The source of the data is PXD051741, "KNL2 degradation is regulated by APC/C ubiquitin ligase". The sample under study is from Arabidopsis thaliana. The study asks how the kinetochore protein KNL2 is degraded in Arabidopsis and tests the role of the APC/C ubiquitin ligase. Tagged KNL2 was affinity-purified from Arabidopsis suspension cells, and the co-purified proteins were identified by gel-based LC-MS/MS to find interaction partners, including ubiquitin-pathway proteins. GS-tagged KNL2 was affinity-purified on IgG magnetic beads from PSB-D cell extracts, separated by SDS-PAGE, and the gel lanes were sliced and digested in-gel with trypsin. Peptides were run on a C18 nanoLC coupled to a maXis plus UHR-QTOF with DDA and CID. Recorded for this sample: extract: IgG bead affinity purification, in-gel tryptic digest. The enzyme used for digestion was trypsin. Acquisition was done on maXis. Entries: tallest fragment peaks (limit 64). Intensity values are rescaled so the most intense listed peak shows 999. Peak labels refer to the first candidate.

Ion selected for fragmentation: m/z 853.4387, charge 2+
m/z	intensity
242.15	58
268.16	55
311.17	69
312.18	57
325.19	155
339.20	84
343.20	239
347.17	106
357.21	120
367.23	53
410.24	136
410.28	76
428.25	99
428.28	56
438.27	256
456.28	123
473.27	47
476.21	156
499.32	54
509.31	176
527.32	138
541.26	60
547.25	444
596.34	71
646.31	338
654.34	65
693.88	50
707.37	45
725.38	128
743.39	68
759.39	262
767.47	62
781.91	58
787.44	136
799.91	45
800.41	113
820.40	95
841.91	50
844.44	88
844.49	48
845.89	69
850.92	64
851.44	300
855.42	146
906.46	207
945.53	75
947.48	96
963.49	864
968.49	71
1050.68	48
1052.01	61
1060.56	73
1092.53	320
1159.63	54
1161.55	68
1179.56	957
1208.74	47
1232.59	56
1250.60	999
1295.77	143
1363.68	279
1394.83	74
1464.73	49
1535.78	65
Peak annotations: 347.17 y3 +GDR; 476.21 y4 +E; 547.25 y5 +A; 646.31 y6 +V; 759.39 y7 +L; 906.46 y8 +F; 963.49 y9 +G; 1092.53 y10 +E; 1179.56 y11 +S; 1250.60 y12 +A; 1363.68 y13 +L; 1464.73 y14 +T; 242.15 b3 +AVA; 343.20 b4 +T; 456.28 b5 +L; 527.32 b6 +A; 743.39 b8 +SE; 800.41 b9 +G; 947.48 b10 +F; 1060.56 b11 +L; 1159.63 b12 +V; 1161.55 y11-H2O; 1232.59 y12-H2O; 325.19 b4-H2O; 438.27 b5-H2O; 509.31 b6-H2O; 596.34 b7-H2O; 725.38 b8-H2O; 428.28 a5; 499.32 a6; 844.44 precursor-H2O++; 357.21 int. ATLA
First choice: AVATLASEGFLVAEGDR
How sure: 99%
Calculated mass: 1704.8683 Da
Error: -3.2 ppm
Share of listed intensity explained: 74%
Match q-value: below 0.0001
Precursor neutral mass: 1704.863 Da